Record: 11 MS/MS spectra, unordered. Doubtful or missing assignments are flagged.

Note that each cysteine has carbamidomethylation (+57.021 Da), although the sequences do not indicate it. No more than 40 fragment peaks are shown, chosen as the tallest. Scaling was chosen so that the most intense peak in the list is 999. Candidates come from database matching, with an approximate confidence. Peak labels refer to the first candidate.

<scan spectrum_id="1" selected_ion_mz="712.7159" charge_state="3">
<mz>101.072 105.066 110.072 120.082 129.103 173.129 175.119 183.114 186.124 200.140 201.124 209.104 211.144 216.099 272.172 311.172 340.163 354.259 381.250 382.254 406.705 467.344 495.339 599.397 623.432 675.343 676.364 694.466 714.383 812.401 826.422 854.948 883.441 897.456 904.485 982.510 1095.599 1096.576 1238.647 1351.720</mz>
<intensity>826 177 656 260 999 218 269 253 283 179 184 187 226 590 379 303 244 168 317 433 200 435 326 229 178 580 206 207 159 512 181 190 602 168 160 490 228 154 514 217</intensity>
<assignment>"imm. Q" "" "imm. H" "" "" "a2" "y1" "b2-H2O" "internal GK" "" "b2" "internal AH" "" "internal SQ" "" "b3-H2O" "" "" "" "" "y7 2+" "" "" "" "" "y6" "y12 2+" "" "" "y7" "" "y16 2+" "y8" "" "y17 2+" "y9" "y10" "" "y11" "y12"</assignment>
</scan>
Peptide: ISQVGDGKIE[Methyl]IVAHNELSGR 0.90

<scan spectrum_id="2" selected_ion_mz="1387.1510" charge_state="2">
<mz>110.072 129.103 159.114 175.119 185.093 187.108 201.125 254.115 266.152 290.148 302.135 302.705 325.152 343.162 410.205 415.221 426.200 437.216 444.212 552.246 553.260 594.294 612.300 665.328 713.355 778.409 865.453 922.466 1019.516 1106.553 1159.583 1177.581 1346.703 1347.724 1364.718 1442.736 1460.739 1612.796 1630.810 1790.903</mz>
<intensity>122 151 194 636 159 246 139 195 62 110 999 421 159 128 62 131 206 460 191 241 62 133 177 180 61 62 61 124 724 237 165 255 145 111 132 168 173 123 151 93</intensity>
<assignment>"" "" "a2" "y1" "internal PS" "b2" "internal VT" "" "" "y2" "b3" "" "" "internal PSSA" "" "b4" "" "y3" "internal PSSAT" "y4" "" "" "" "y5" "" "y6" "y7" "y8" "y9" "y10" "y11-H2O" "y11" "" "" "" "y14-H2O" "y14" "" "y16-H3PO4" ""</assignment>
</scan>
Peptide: SVDLPSSATSVTS[Phospho]PSVASPGSILDFDR at M+1 0.75; SVDLPSSATSVT[Phospho]SPSVASPGSILDFDR at M+1 0.10; SVDLPSSATSVTSPS[Phospho]VASPGSILDFDR at M+1 0.05
Same sequence; the site is what is uncertain.

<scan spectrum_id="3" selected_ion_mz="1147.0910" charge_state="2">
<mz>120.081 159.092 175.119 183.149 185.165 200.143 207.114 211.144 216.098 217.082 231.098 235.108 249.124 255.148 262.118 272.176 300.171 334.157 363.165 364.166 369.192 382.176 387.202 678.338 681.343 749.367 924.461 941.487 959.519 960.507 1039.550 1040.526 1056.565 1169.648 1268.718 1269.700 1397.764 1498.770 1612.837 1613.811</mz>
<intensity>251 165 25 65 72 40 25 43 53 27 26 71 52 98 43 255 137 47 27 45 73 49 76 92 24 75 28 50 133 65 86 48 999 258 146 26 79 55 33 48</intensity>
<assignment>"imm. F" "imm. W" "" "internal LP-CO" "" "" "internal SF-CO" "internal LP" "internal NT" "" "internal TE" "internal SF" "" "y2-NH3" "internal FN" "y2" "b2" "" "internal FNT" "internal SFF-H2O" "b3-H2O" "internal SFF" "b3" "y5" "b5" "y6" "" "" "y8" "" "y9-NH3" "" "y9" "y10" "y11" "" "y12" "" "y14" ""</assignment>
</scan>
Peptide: WLSFFNTEVLPPLAGWYRP 0.99

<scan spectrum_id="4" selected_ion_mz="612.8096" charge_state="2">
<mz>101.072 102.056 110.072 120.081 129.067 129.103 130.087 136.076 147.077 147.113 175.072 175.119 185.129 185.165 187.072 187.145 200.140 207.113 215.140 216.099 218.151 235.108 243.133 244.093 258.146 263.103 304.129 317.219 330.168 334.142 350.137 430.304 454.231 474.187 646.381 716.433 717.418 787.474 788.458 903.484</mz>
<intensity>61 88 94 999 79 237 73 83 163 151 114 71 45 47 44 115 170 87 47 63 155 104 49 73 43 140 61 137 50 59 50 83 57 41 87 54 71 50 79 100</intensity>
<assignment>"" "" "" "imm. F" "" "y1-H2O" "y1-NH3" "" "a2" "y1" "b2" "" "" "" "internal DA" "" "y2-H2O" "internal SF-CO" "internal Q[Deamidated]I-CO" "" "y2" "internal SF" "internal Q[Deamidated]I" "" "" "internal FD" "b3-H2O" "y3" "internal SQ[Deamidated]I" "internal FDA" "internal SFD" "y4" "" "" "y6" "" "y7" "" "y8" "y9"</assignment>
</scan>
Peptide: SSFDAASQ[Deamidated]IVAK 0.95

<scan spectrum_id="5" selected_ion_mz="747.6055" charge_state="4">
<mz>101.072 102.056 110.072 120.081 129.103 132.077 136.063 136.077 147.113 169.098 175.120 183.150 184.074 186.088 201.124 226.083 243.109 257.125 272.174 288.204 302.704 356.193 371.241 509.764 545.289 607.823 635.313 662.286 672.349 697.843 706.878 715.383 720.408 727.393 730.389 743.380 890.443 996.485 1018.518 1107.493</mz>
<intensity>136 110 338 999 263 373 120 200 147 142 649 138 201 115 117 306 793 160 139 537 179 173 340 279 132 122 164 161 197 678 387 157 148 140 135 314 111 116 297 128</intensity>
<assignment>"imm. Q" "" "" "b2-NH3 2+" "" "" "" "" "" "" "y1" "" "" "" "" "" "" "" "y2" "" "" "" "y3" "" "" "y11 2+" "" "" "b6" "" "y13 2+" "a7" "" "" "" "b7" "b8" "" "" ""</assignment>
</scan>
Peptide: RVNSSQAFSNSNTT[Phospho]PTSSTRPSLDVPR at M+1 0.35; RVNSSQAFS[Phospho]NSNTTPTSSTRPSLDVPR at M+1 0.25; RVNSSQAFSNS[Phospho]NTTPTSSTRPSLDVPR at M+1 0.20; RVNSSQAFSNSNT[Phospho]TPTSSTRPSLDVPR at M+1 0.10
Same sequence; the site is what is uncertain.

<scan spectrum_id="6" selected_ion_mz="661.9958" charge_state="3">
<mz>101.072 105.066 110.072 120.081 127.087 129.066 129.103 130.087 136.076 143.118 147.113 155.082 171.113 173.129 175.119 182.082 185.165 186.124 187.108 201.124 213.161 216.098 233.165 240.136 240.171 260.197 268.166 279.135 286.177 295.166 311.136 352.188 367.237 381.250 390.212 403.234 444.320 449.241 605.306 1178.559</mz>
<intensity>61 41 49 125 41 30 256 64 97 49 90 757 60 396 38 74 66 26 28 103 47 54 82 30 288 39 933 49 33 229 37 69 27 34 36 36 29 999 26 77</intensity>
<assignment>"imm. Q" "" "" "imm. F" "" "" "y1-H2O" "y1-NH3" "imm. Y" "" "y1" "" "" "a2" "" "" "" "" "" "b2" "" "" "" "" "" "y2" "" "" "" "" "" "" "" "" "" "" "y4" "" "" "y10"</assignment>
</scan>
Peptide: TVSQGGKFPDDDYELALK at M+1 0.90

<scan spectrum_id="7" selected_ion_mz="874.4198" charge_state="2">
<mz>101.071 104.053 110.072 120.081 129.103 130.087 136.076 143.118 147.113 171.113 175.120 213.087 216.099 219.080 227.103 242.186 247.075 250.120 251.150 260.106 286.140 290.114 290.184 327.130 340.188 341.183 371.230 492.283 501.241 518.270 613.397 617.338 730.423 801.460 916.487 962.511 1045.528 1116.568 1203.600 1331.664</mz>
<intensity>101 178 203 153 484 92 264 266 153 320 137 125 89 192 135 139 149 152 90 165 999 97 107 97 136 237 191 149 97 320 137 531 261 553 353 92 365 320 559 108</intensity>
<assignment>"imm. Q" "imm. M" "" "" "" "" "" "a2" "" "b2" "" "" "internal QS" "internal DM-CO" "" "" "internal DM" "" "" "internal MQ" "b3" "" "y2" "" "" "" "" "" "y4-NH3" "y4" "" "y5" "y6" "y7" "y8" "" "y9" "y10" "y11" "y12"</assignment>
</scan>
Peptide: GLDMQSAEDAIVNNTR[Methyl] 0.55

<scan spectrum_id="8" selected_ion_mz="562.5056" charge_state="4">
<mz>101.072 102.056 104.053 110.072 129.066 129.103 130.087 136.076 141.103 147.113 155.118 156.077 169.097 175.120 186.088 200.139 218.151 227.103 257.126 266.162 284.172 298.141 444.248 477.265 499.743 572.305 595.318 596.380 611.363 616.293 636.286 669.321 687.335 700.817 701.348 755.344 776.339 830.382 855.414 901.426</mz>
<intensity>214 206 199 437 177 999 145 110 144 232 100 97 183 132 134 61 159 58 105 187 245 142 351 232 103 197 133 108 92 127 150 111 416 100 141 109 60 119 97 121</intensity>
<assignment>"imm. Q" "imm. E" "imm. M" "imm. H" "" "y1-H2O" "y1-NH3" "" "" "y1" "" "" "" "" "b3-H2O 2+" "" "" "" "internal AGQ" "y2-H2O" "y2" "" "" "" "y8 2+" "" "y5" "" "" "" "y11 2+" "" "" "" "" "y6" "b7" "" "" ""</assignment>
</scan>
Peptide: MKEMAGQAGAGSEDKCPVDHK at M+1 0.90

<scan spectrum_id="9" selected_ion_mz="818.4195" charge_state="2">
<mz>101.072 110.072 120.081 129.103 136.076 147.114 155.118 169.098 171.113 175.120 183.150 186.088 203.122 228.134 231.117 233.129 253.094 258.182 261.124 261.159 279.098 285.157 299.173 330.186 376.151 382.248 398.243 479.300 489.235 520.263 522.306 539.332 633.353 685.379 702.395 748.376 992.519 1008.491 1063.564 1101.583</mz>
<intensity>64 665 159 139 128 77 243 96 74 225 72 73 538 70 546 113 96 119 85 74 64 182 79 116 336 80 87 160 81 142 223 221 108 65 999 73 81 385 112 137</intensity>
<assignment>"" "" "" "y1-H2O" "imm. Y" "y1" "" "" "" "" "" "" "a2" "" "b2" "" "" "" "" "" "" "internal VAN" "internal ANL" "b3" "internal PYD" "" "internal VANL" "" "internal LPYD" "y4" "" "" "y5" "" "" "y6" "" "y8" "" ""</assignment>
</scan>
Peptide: VMVANLPYDLTE[Methyl]EK 0.45; VMVANLPYDLTEE[Methyl]K 0.45
Same sequence; the site is what is uncertain.

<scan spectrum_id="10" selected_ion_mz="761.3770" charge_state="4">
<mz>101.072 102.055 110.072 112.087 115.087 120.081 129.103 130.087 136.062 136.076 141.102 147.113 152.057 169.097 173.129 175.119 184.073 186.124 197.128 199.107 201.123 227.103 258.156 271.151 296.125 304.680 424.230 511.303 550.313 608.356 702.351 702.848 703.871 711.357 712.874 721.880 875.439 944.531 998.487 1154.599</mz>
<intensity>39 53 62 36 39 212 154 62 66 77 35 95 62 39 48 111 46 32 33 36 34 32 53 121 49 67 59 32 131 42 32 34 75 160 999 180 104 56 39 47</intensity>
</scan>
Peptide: no confident match

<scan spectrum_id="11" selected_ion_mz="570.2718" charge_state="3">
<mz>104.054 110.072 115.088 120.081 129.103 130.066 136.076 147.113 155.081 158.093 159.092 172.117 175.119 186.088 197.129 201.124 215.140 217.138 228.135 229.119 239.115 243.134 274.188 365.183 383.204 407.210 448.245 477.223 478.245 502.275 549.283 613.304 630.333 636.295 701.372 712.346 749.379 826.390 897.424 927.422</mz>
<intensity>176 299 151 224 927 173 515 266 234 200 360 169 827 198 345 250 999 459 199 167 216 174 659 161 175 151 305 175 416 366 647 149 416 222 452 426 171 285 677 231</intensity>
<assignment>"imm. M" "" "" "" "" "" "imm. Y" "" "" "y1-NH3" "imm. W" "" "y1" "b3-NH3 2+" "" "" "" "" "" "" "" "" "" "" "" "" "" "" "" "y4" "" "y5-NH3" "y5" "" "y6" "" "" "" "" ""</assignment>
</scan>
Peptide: MKQDPYGWAQAQQR at M+2 0.70; MKQ[Deamidated]DPYGWAQAQQR at M+1 0.20
Either deamidation, or the instrument picked a heavier isotope.

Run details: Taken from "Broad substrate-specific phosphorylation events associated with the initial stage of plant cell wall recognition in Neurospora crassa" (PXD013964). Sampled organism(s): Neurospora crassa. Digest: trypsin. The instrument used was Q Exactive.